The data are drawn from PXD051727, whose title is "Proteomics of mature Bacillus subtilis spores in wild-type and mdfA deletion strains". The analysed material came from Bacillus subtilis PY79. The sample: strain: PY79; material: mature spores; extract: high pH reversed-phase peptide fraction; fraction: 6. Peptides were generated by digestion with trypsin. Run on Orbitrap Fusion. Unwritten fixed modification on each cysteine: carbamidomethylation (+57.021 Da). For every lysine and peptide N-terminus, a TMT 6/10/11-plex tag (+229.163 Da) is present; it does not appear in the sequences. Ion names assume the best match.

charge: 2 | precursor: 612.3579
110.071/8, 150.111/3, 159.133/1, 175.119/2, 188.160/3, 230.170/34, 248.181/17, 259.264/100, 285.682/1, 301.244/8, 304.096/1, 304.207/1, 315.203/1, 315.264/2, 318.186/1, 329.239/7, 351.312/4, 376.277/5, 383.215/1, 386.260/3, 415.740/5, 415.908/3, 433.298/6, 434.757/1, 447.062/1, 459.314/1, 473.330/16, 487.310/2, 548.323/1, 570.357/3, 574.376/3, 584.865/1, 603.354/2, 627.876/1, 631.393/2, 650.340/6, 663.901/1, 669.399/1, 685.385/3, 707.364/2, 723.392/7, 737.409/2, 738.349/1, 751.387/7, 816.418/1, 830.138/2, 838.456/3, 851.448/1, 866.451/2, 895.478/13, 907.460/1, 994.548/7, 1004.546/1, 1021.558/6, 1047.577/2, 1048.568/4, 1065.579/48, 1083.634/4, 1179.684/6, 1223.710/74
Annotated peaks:
- 376.277: y1
- 473.330: y2
- 574.376: y3
- 737.409: y4
- 838.456: y5
- 895.478: y6
- 329.239: b1
- 386.260: b2
- 487.310: b3
- 650.340: b4
- 751.387: b5
- 301.244: a1
- 459.314: a3
- 723.392: a5
- 603.354: parent-H2O²⁺
- 1223.710: parent
- 230.170: cleaved tag
Rank 1: VGTM(+31.99)TPK
Confidence: fairly high, 90%
PTMs: dioxidation on M4
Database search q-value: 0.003
Source protein: Small ribosomal subunit protein uS12 (rpsL, P21472)
Location: 50-56
Species: Bacillus subtilis
Observed mass: 1222.701 Da